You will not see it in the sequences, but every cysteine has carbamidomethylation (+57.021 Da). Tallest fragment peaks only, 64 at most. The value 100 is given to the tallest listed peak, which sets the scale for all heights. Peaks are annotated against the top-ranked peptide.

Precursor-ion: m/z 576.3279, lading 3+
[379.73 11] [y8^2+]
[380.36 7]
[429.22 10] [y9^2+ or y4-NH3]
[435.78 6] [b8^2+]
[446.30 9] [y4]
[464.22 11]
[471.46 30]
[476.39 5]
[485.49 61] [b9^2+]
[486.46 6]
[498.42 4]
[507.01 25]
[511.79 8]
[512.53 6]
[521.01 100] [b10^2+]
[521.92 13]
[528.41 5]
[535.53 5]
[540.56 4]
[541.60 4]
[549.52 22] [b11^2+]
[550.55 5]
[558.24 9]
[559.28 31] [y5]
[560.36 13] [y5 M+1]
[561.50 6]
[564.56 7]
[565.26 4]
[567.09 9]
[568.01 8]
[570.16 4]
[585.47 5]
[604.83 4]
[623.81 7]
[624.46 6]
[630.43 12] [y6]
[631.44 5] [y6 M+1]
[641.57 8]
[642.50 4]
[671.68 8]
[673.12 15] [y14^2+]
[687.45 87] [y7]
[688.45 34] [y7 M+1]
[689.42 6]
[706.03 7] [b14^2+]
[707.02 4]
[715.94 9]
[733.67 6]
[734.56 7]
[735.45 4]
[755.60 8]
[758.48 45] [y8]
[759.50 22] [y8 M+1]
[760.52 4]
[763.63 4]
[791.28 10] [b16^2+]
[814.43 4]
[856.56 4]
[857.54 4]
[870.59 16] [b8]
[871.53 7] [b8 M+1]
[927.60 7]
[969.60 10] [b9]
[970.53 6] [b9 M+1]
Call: IRLISDGDVAGAIEVAK
P(correct): 99%
Next best: none
Mods: none
Chemical formula: C75H131N21O25
Intensity explained: 65%
Bonds covered: 9 of 16
Neutral mass: 1725.962 Da
Order not fixed by the main ion series: I1-L3, I4-D8, V15-A16

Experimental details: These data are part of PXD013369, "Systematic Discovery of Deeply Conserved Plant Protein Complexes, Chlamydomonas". Organism of origin: Chlamydomonas reinhardtii. Sample details: run type: fraction series; strain: UTEX 2337 (cell wall-less); material: whole cells; extract: nuclear extract (CelLytic PN kit); method: size exclusion fractionation (BioSep-SEC-s4000), Orbitrap Fusion; fraction: 27. Digested with trypsin. The fragment scans are low resolution (about ±0.5 m/z).